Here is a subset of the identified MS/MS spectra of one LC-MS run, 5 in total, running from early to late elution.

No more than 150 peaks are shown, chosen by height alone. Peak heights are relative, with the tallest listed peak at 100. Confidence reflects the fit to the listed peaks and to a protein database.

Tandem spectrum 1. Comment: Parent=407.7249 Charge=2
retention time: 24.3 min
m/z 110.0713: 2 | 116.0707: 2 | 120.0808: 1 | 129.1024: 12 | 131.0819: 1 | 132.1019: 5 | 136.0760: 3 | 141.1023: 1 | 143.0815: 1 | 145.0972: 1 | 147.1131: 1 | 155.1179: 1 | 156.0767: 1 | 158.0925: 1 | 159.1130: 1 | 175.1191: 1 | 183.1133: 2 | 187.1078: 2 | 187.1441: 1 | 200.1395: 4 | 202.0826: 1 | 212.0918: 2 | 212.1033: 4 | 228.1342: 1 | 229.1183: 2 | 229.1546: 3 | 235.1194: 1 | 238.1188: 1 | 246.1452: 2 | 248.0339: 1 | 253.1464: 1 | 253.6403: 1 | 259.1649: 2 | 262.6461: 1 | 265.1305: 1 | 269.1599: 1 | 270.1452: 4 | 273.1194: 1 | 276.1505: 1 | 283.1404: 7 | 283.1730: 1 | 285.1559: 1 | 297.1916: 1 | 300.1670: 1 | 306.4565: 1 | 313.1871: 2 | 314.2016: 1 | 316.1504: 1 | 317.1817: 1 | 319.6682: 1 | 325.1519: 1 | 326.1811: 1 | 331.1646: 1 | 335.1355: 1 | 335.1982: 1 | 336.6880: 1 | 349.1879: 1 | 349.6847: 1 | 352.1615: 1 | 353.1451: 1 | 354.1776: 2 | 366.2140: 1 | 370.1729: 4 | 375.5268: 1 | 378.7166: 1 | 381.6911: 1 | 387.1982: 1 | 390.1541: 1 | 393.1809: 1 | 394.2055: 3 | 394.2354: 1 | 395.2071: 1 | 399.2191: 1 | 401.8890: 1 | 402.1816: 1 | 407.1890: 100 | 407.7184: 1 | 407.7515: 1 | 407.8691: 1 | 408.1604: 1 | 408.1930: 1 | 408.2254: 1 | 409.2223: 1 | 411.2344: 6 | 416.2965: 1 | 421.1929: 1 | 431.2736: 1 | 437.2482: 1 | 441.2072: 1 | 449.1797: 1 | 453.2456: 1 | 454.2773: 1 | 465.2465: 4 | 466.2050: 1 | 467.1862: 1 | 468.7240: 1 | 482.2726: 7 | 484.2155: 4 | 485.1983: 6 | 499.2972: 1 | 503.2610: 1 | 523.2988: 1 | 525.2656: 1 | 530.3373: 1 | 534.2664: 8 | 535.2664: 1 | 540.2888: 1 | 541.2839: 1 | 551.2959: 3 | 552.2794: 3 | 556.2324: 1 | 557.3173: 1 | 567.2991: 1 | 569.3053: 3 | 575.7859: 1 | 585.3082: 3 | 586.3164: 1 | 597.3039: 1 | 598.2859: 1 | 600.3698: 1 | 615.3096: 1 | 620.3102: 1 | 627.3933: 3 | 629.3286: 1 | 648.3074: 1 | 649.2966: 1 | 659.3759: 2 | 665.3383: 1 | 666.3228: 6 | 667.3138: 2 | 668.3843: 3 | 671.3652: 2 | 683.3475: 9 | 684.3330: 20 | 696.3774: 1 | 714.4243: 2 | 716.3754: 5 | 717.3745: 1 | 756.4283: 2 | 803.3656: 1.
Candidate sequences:
* KAPNASNL [high, 98%]
Precursor mass error: +1.0 ppm; Precursor neutral mass: 813.435 Da; Order not shown by the fragments: K1-A2
Annotation: 132.10 (y1), 183.11 (b2-NH3), 200.14 (b2), 228.13 (y2-H2O), 229.12 (y2-NH3), 246.15 (y2), 273.12 (internal NAS), 276.15 (b6-H2O^2), 283.14 (internal APN), 285.16 (b6^2), 297.19 (b3), 316.15 (y3-NH3), 354.18 (internal APNA), 370.17 (internal PNAS), 394.21 (b4-NH3), 395.21 (b4-NH3 iso1), 411.23 (b4), 454.28 (a5), 465.25 (b5-NH3), 482.27 (b5), 484.22 (internal PNASN), 551.30 (b6-H2O), 552.28 (b6-NH3), 569.31 (b6), 597.30 (y6-H2O), 598.29 (y6-NH3), 615.31 (y6), 665.34 (b7-H2O), 666.32 (b7-NH3), 683.35 (b7)

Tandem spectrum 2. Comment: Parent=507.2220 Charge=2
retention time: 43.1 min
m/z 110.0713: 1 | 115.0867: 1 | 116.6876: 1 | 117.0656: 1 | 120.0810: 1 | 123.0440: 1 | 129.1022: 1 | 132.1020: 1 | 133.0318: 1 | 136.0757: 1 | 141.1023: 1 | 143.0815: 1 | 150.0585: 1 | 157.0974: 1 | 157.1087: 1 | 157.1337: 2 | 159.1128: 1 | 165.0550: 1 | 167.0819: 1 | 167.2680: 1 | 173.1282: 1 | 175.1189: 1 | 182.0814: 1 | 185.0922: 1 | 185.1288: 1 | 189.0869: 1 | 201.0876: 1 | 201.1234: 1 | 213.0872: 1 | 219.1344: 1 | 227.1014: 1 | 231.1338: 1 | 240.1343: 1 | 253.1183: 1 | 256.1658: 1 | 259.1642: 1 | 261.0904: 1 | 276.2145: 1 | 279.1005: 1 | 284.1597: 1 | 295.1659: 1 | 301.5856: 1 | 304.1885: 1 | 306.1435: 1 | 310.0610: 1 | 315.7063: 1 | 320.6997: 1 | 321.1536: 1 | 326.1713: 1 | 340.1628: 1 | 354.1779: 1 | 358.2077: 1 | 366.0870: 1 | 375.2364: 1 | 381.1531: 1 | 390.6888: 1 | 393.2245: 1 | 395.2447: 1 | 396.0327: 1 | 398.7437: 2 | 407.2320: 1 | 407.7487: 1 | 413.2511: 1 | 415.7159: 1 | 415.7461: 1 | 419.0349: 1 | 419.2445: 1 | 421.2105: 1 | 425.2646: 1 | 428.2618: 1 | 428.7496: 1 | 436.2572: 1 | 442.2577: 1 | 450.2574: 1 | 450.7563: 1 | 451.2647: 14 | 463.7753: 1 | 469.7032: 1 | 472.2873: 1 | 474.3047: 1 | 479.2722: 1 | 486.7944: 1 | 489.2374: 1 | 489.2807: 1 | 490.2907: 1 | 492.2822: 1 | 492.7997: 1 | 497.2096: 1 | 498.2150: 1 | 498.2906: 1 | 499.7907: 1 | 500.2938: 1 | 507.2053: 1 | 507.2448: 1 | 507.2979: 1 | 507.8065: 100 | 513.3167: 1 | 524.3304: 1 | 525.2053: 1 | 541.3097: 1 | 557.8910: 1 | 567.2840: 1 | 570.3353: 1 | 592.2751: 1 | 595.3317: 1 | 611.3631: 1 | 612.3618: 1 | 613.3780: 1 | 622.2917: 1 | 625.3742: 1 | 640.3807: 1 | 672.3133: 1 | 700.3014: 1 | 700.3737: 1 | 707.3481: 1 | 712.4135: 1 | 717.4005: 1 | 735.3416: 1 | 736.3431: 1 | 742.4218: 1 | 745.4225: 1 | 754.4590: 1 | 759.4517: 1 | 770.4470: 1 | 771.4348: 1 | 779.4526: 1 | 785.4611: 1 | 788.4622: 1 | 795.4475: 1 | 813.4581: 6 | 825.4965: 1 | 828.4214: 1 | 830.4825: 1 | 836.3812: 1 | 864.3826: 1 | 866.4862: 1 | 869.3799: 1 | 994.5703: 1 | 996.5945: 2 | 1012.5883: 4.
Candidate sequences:
* GSNEHPLEM [fairly high, 90%]
Precursor mass error: +1.0 ppm; Precursor neutral mass: 1012.429 Da; Order not shown by the fragments: G1-S2, N3-H5, P6-L7
Annotation: 110.07 (immonium H), 117.07 (a2), 150.06 (y1), 261.09 (y2-H2O), 279.10 (y2), 469.70 (y8-H2O^2), 489.24 (y4), 497.21 (a5), 498.22 (a5 iso1), 525.21 (b5), 707.35 (a7), 735.34 (b7), 736.34 (b7 iso1), 864.38 (b8), 869.38 (y7)
Looks chimeric with: AIAERVRSL/2 at m/z 507.81, with 132.10 (y1), 185.13 (b2), 219.13 (y2), 256.17 (b3), 375.24 (y3), 474.30 (y4), 541.31 (b5), 640.38 (b6), 759.45 (y6), 830.48 (y7)

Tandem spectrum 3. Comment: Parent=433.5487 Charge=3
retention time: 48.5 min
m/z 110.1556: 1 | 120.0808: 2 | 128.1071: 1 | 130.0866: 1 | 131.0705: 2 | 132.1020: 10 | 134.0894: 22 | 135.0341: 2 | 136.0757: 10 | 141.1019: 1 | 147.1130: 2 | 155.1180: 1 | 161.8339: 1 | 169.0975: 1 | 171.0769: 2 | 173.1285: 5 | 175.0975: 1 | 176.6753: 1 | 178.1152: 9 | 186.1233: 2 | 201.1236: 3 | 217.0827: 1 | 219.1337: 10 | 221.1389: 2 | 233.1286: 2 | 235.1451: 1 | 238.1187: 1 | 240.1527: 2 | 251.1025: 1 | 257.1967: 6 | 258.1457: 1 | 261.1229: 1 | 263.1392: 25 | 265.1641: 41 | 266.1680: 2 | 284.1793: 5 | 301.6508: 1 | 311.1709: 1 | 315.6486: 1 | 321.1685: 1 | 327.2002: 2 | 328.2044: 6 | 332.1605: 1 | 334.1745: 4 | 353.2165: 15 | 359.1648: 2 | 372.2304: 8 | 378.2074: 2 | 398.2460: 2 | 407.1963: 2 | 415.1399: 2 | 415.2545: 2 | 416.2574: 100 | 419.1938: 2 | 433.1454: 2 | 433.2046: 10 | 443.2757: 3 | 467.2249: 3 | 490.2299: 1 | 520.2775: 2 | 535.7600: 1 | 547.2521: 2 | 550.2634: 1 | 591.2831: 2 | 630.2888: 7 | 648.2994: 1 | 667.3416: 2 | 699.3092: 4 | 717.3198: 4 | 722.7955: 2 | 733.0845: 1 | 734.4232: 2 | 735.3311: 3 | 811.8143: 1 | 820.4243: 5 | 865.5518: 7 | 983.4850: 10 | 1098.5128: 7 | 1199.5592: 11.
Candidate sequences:
* VTDYGKDLMEK [fairly high, 90%]
Precursor mass error: +1.4 ppm; Precursor neutral mass: 1297.624 Da; Order not shown by the fragments: G5-D7, M9-E10
Annotation: 130.09 (y1-NH3), 136.08 (immonium Y), 147.11 (y1), 173.13 (a2), 201.12 (b2), 258.15 (y2-H2O), 407.20 (y3), 520.28 (y4), 591.28 (y10-H2O^2), 820.42 (y7), 983.49 (y8), 1098.51 (y9), 1199.56 (y10)

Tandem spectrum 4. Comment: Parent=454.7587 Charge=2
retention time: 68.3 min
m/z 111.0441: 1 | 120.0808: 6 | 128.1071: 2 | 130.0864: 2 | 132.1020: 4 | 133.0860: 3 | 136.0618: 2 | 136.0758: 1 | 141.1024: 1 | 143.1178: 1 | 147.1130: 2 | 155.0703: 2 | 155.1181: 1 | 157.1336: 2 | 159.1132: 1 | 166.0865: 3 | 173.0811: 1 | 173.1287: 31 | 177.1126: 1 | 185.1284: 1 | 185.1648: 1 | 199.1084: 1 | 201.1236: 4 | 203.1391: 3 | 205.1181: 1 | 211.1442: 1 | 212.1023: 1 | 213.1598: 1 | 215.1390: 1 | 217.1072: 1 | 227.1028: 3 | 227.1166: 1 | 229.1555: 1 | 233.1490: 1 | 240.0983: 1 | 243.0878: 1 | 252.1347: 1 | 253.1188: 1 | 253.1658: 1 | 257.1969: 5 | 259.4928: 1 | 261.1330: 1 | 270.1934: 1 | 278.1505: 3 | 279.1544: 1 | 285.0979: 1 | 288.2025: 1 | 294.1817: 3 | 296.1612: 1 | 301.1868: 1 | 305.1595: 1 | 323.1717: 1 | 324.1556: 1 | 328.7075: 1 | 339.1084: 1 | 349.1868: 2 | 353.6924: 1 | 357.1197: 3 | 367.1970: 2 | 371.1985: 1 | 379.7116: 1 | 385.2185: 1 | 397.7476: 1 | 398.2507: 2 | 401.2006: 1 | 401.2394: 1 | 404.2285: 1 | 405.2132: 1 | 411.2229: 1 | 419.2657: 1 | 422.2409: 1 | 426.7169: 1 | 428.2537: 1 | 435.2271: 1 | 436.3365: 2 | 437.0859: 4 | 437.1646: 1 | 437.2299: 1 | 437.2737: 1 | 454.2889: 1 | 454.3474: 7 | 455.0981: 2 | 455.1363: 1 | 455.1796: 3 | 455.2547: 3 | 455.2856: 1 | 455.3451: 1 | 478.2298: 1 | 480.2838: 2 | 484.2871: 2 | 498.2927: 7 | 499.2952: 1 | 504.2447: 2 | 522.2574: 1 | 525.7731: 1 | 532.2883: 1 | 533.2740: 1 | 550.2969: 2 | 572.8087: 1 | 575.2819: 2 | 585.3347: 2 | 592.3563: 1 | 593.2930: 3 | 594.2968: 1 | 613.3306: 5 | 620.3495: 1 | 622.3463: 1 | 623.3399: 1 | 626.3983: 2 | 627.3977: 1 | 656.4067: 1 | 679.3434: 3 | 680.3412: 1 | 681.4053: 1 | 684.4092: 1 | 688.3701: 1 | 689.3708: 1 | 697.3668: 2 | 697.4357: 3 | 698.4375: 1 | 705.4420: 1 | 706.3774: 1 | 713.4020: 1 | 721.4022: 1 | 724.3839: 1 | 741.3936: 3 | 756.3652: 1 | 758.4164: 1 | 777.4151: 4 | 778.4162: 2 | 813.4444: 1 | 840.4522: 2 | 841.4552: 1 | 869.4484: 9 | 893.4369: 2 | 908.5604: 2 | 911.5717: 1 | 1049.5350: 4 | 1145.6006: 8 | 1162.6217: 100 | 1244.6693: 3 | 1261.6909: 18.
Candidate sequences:
* LAPEPPTAL [fairly high, 90%]
Precursor mass error: +1.5 ppm; Precursor neutral mass: 907.503 Da; Order not shown by the fragments: L1-A2, P3-E4, P6-T7
Annotation: 132.10 (y1), 157.13 (a2), 185.13 (b2), 203.14 (y2), 401.24 (y4), 411.22 (b4), 480.28 (y5-H2O), 498.29 (y5), 499.30 (y5 iso1), 688.37 (b7-H2O), 689.37 (b7-H2O iso1), 706.38 (b7), 724.38 (y7), 777.42 (b8), 778.42 (b8 iso1)
Looks chimeric with: TVIRDVEQQFK/3 at m/z 454.92, with 147.11 (y1), 201.12 (b2), 294.18 (y2), 422.24 (y3), 550.30 (y4), 585.33 (b5), 679.34 (y5), 813.44 (b7), 893.44 (y7), 1049.54 (y8), 1162.62 (y9), 1261.69 (y10)

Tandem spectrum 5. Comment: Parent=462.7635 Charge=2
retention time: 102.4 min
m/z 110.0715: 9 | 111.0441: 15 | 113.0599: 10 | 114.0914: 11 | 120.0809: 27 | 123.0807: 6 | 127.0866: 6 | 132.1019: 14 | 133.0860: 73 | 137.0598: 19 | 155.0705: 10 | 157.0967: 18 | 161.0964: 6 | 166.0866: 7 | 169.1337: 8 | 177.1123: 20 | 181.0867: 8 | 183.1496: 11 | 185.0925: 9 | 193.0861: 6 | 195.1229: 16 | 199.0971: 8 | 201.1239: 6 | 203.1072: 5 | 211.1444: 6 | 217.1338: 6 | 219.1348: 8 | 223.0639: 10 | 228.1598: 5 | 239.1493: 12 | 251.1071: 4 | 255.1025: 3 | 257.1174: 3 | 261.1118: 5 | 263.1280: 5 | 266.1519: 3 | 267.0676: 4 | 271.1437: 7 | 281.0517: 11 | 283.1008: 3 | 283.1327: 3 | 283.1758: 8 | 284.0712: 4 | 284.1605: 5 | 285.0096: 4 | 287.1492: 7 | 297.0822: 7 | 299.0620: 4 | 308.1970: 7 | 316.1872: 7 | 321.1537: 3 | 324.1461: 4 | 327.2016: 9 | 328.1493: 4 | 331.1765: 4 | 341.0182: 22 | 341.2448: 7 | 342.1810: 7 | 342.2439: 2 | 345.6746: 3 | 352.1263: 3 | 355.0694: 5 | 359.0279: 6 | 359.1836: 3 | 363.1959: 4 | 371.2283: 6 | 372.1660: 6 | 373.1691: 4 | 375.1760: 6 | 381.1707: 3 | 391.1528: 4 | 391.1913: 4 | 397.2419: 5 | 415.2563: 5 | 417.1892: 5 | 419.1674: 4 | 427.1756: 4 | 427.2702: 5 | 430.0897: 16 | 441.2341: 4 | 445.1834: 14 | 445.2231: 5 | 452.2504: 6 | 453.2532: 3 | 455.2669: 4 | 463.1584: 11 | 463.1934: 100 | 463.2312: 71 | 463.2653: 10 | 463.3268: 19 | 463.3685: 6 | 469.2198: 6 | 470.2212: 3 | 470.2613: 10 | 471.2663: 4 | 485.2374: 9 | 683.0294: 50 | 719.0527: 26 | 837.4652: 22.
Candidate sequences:
* LPPFPGPSL [fairly high, 90%]
Precursor mass error: +0.9 ppm; Precursor neutral mass: 923.512 Da; Order not shown by the fragments: L1-P2, P5-G6
Annotation: 114.09 (y1-H2O), 120.08 (immonium F), 132.10 (y1), 183.15 (a2), 201.12 (y2-H2O), 211.14 (b2), 219.13 (y2), 308.20 (b3), 316.19 (y3), 427.27 (a4), 452.25 (y5-H2O), 453.25 (y5-H2O iso1), 455.27 (b4), 470.26 (y5), 471.27 (y5 iso1)

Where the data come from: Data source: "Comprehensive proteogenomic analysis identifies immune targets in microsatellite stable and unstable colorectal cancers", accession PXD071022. The biological material was derived from Homo sapiens. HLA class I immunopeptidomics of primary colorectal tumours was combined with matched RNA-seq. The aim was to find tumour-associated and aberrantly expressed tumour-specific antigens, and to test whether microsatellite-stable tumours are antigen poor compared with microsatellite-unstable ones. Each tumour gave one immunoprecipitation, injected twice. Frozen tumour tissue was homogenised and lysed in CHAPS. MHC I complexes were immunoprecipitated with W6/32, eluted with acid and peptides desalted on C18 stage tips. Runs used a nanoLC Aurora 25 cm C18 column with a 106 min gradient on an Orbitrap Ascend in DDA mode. Experimental condition: material: primary tumor tissue (colon); clinical group: colorectal adenocarcinoma; extract: HLA class I peptides (W6/32 immunoprecipitation). Enzyme: none (no digestion step). Mass spectrometer used: Orbitrap Ascend.